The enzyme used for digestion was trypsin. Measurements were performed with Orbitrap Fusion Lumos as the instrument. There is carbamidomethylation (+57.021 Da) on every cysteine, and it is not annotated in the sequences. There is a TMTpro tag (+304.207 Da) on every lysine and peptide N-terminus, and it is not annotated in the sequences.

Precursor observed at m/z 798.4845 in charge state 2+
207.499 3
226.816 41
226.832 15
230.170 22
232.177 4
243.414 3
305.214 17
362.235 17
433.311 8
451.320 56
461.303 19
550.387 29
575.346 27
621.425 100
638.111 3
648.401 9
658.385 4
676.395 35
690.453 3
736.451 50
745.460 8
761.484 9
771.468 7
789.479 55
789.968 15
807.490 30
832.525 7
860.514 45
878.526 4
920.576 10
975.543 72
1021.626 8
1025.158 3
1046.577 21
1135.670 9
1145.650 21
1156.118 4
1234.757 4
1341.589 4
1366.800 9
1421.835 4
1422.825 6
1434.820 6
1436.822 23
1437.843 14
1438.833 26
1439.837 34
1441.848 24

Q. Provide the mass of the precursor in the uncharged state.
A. It comes to 1594.954 Da, via (m/z − 1.00728) × 2.

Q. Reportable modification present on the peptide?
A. The answer is yes: deamidation on N7.

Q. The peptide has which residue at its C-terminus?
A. K (lysine).

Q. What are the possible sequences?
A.
1. GVNTLAN[+0.9840]AVK (99%)

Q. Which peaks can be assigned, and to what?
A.
m/z 305.214: intact tag
m/z 362.235: b1
m/z 433.311: a2
m/z 451.320: y1
m/z 461.303: b2
m/z 550.387: y2
m/z 575.346: b3
m/z 621.425: y3
m/z 648.401: a4
m/z 658.385: b4-H2O
m/z 676.395: b4
m/z 736.451: y4
m/z 761.484: a5
m/z 771.468: b5-H2O
m/z 789.479: b5
m/z 789.968: parent-NH3^2
m/z 807.490: y5
m/z 832.525: a6
m/z 860.514: b6
m/z 920.576: y6
m/z 975.543: b7
m/z 1021.626: y7
m/z 1046.577: b8
m/z 1135.670: y8
m/z 1145.650: b9

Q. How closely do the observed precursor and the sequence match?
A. The deviation from the calculated m/z of 798.4843 is +0.3 ppm.

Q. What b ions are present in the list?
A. b1, b2, b3, b4, b5, b6, b7, b8 and b9.

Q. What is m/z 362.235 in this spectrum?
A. What appears at m/z 362.235 is b1, namely the first residue (G), charge 1+.